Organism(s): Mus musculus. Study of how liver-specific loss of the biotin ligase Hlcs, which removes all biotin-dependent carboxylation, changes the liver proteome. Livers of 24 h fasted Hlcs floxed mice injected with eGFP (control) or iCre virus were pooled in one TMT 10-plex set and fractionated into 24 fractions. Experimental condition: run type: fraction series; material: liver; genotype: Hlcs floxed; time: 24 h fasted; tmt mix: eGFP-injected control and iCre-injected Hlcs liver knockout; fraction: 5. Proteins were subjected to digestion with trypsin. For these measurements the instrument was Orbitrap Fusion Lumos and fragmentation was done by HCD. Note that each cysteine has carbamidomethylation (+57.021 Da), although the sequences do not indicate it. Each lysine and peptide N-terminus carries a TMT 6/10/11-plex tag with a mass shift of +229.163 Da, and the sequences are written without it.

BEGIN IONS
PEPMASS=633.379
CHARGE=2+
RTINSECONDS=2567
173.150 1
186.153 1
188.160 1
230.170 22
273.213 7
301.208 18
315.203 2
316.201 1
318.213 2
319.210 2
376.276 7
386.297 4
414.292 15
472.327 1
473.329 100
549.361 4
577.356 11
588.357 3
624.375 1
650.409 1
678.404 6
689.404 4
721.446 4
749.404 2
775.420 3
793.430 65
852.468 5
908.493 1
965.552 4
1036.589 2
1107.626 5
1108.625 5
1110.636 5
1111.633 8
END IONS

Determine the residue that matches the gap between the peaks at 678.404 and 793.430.
gap=115.026; residue=aspartate (D); residue mass=115.027

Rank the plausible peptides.
ALYTDPK, probability 0.99

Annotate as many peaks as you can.
m/z 473.329: y2
m/z 793.430: b5
m/z 230.170: intact tag
m/z 301.208: b1
m/z 414.292: b2
m/z 577.356: b3
m/z 376.276: y1
m/z 273.213: a1
m/z 678.404: b4
m/z 852.468: y5
m/z 386.297: a2
m/z 965.552: y6
m/z 549.361: a3
m/z 689.404: y4
m/z 775.420: b5-H2O
m/z 588.357: y3
m/z 650.409: a4
m/z 624.375: prec-H2O²⁺

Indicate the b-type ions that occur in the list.
b1, b2, b3, b4 and b5.

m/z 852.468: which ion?
The ion y5 accounts for m/z 852.468: the last 5 residues (YTDPK), charge 1+.